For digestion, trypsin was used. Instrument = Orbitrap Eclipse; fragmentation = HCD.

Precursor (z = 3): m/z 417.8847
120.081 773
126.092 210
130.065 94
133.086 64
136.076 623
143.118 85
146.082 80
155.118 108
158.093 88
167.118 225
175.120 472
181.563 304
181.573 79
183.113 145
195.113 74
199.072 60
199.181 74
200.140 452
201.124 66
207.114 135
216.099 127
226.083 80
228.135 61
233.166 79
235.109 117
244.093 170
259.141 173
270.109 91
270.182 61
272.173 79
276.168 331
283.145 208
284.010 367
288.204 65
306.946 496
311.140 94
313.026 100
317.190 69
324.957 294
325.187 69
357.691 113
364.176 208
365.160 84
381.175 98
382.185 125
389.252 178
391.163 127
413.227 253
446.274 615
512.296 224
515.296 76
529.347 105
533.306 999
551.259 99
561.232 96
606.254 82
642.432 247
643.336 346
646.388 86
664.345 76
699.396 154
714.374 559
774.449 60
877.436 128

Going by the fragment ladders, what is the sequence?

The precursor, m/z 417.8847 with charge state 3+, has neutral mass 1250.632 Da.

y series, read from the C-terminus, beginning at water plus a proton (19.018):
y1 175.120: +156.102 = R
y2 276.168: +101.048 = T
y3 413.227: +137.059 = H
y4 512.296: +99.069 = V
y5 643.336: +131.040 = M
y6 714.374: +71.038 = A
y7 877.436: +163.062 = Y
Whole peptide (MH+) minus the last y ion: 374.20 = a gap that this step does not resolve

These singly charged ions give only part of the sequence: [gap 374.20]YAMVHTR.

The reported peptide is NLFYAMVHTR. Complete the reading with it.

The gap of 374.20 is NLF, calculated 374.195.
The peptide's calculated mass is 1250.623 Da.

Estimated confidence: 99%
Explained peaks: imm. F at 120.081, imm. Y at 136.076, y1-NH3 at 158.093, y1 at 175.120, a2 at 200.140, y3(2+) at 207.114, b2 at 228.135, y2-NH3 at 259.141, y2 at 276.168, y6(2+) at 357.691, y3 at 413.227, y4 at 512.296, y5 at 643.336, y6 at 714.374, y7 at 877.436